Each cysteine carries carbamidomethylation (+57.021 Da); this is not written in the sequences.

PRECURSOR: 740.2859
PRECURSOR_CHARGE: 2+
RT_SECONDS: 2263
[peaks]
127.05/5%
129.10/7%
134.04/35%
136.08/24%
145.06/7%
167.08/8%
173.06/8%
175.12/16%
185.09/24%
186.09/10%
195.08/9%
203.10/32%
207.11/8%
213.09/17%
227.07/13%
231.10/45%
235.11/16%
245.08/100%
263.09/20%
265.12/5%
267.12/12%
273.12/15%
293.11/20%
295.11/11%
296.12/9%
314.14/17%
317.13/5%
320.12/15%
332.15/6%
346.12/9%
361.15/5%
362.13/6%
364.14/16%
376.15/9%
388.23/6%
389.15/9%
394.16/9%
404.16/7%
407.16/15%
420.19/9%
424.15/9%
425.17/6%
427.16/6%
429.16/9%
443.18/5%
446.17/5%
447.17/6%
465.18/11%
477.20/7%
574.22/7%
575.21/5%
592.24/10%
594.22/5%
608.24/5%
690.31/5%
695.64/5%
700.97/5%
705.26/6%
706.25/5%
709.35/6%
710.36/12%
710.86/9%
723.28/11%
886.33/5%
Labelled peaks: 134.04 -> y1, 263.09 -> y2, 364.14 -> y3, 465.18 -> y4, 594.22 -> y5, 173.06 -> b2, 320.12 -> b3, 407.16 -> b4, 592.24 -> b6, 723.28 -> b7, 886.33 -> b8, 245.08 -> y2-H2O, 346.12 -> y3-H2O, 447.17 -> y4-H2O, 389.15 -> b4-H2O, 446.17 -> b5-H2O, 574.22 -> b6-H2O, 575.21 -> b6-NH3, 705.26 -> b7-H2O, 706.25 -> b7-NH3, 145.06 -> a2, 185.09 -> internal-TT-H2O, 186.09 -> internal-GQ, 203.10 -> internal-TT, 207.11 -> internal-FS-CO, 213.09 -> internal-ET-H2O, 231.10 -> internal-ET, 235.11 -> internal-FS, 265.12 -> internal-YE-CO, 267.12 -> internal-MY-CO, 273.12 -> internal-SGQ, 293.11 -> internal-YE, 295.11 -> internal-MY, 376.15 -> internal-YET-H2O, 394.16 -> internal-YET, 404.16 -> internal-SGQM, 420.19 -> internal-FSGQ, 424.15 -> internal-MYE, 136.08 -> immonium Y
Best hit: GDFSGQMYETTED (99%)
Modified residues: none
Chemical formula: C61H86N14O27S
Error: +4.4 ppm
Backbone bonds with an ion: 10 of 12
Neutral mass: 1478.557 Da
Residues the ladder does not order: G1-D2, G5-Q6

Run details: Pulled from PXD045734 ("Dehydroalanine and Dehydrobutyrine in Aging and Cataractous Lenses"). The biological source of the sample is Homo sapiens. Conditions of this sample: material: lens fiber cells; extract: urea-insoluble fraction; lens region: cortex. Peptides were produced with trypsin as the protease. Instrument: Q Exactive, HCD.